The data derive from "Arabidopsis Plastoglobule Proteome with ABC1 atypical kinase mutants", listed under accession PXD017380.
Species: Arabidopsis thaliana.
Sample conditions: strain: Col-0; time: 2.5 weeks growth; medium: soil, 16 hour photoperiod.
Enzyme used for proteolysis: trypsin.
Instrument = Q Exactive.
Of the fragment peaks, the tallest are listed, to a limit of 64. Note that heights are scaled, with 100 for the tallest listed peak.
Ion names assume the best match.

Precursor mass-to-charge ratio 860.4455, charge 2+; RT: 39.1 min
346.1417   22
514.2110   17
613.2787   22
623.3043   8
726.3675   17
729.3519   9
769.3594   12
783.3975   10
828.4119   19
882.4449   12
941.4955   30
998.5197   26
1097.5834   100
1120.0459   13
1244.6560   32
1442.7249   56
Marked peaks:
ion	m/z
y5+	623.3043
b8+	828.4119
b9+ +I	941.4955
b10+ +G	998.5197
b11+ +V	1097.5834
b12+ +F	1244.6560
b14-H2O+	1442.7249
Best match: SKPETGEVIGVFESLQ
Posterior probability: 90%
Modified residues: none | Chemical formula: C76H122N18O27 | Calculated mass: 1718.8727 Da | Mass error: +2.2 ppm | Bond coverage: 5 of 15 | Neutral mass: 1718.876 Da | Termini: one end was not made by the enzyme